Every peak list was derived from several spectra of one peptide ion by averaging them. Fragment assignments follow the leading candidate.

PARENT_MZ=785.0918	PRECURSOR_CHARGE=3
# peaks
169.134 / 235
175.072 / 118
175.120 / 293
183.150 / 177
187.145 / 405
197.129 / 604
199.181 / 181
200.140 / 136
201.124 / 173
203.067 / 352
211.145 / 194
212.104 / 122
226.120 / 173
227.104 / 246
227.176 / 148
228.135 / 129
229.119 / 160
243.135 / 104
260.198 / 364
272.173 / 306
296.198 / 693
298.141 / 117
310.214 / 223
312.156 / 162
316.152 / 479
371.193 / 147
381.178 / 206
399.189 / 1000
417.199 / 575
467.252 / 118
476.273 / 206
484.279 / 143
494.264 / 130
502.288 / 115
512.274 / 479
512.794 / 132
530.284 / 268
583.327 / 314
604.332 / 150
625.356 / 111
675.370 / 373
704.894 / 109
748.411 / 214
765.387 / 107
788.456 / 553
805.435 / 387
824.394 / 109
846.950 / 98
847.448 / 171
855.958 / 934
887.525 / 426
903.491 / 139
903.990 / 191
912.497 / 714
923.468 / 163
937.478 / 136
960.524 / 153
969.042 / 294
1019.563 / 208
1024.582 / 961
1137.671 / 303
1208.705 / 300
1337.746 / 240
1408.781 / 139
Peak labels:
- y2, 260.198
- y4, 476.273
- y5, 604.332
- y6, 675.370
- y7, 788.456
- y8, 887.525
- y9, 1024.582
- y9^2, 512.794
- y10, 1137.671
- y11, 1208.705
- y12, 1337.746
- y13, 1408.781
- y13^2, 704.894
- y14^2, 748.411
- y15^2, 805.435
- y16^2, 855.958
- y17^2, 912.497
- y18^2, 969.042
- y19^2, 1019.563
- b2, 203.067
- b3, 316.152
- b4, 417.199
- b5, 530.284
- y16-H2O^2, 846.950
- y16-NH3^2, 847.448
- y17-H2O^2, 903.491
- y17-NH3^2, 903.990
- y18-NH3^2, 960.524
- b3-H2O, 298.141
- b4-H2O, 399.189
- b5-H2O, 512.274
- b6-H2O, 625.356
- a2, 175.072
- a5, 502.288
- internal LL-CO, 199.181
- internal DL-CO, 201.124
- internal LL, 227.176
- internal DL, 229.119
- internal EI, 243.135
Top hit: SDLTLLTNSAEAIHVLAQSEIK [very strong]
Mods: none; Theoretical neutral mass: 2352.2537 Da; Order not shown by the fragments: S1-D2, S19-E20, I21-K22

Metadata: The sample under study is from Escherichia coli. Peptide fragmentation: HCD.